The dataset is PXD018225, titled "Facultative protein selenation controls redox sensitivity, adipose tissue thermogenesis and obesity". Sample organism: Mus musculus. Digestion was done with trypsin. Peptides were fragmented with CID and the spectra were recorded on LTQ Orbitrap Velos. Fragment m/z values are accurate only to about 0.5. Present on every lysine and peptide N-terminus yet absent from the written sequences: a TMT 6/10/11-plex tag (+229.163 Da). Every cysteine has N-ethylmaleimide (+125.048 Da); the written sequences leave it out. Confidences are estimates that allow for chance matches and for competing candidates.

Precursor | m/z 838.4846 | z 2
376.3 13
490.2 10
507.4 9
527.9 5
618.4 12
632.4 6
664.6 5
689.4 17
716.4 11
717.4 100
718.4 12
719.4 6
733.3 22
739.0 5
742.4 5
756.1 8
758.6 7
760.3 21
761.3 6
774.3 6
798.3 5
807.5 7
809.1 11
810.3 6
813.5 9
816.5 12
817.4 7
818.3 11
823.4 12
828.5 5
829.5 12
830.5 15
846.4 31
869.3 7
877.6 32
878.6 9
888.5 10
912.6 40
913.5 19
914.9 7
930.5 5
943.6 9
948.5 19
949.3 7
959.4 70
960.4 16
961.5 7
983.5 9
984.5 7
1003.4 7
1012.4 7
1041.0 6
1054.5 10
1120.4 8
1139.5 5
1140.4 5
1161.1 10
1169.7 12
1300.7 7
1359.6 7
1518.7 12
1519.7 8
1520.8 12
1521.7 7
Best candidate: SSCTIIPLMK
Assignment confidence: 99%
Runners-up: nothing close
Elemental formula: C69[13C]8H132N14[15N]2O20S2 | Calculated monoisotopic mass: 1674.9454 Da | Neutral mass: 1674.955 Da | Order not fixed by the main ion series: S1-C3, P7-L8
Assigned peaks:
507.4,y2
717.4,y4
830.5,y5
943.6,y6
632.4,b3
733.3,b4
846.4,b5
959.4,b6
1169.7,b8
1300.7,b9
490.2,y2-17
813.5,y5-17
828.5,b5-18
376.3,y1 or a2
829.5,prec-18^2
718.4,y4 iso1
960.4,b6 iso1